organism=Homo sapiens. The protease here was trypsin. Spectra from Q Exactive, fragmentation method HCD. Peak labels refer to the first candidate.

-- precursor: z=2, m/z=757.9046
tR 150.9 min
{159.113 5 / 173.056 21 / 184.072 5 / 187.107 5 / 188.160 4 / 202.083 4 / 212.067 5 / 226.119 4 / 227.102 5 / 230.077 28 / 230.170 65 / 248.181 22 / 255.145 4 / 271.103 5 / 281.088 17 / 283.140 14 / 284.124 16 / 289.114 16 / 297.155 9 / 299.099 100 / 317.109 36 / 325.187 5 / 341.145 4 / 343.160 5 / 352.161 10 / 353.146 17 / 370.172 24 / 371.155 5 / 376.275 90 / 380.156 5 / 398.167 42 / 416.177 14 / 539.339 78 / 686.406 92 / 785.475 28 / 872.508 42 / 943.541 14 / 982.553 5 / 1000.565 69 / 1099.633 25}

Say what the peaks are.
y1 +K[TMT6plex] 376.275, y2 +Y 539.339, y3 +F 686.406, y4 +V 785.475, y5 +S 872.508, y6 +A 943.541, y7 +G 1000.565, y8 +V 1099.633, b2 +DG 173.056, b3 +G 230.077, b4 +S 317.109, b5 +V 416.177, y7-H2O 982.553, b3-H2O 212.067, b4-H2O 299.099, b5-H2O 398.167, a3 202.083, a4 289.114, int. SV-CO 159.113, int. SV 187.107, intact tag 230.170

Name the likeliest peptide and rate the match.
* DGGSVVGASVFYK[TMT6plex]: confident, 99%

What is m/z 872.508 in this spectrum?
That peak, m/z 872.508, is y5: the last 5 residues (SVFYK), charge 1+.

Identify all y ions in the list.
y1, y2, y3, y4, y5, y6, y7 and y8.

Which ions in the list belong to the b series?
b2, b3, b4 and b5.

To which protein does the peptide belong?
C-Jun-amino-terminal kinase-interacting protein 4 (SPAG9, O60271), residues 702 to 714.